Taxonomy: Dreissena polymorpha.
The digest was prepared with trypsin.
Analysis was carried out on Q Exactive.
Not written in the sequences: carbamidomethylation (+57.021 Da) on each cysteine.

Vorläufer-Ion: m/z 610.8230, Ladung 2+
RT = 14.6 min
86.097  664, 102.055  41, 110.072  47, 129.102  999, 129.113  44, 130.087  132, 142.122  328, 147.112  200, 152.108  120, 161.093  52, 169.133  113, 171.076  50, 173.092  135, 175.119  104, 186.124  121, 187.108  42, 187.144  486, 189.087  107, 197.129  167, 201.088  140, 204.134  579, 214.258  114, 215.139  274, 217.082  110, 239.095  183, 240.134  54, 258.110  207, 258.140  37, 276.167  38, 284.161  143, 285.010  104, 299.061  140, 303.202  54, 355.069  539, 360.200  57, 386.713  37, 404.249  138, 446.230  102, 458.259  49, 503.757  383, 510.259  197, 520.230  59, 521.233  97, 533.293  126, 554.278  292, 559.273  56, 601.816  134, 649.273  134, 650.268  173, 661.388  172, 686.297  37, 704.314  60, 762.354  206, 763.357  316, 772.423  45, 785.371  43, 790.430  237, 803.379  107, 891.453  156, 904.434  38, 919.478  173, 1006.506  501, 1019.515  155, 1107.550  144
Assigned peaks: 147.112 [y1], 204.134 [y2], 303.202 [y3], 404.249 [y4], 533.293 [y5], 661.388 [y6], 790.430 [y7], 919.478 [y8], 1006.506 [y9], 503.757 [y9++], 1107.550 [y10], 554.278 [y10++], 215.139 [b2], 129.102 [y1-H2O], 130.087 [y1-NH3], 186.124 [y2-H2O], 187.108 [y2-NH3], 772.423 [y7-H2O], 386.713 [y7-H2O++], 197.129 [b2-H2O], 284.161 [b3-H2O], 187.144 [a2], 601.816 [parent-H2O++], 161.093 [int TS-CO], 171.076 [int TS-H2O], 189.087 [int TS], 217.082 [int SE], 458.259 [int KETV], 86.097 [immonium L/I], 102.055 [immonium E]
Peptide call: LTSEEKETVGK (0.99)
Modifications: none; Molecular formula: C51H89N13O21; Theoretical neutral mass: 1219.6296 Da; Precursor mass error: +1.5 ppm; Share of listed intensity explained: 60%; Bonds covered: 10 of 10; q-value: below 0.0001; Protein: Tr-type G domain-containing protein (DPMN_107685, A0A9D4K7C8); Residues: 317-327; Organism: Dreissena polymorpha
Likely interfering peptide: AEGAKLECGGAR (2+, m/z 609.80): 175.119 [y1], 201.088 [b2], 258.110 [b3], 360.200 [y4], 520.230 [y5], 649.273 [y6], 762.354 [y7]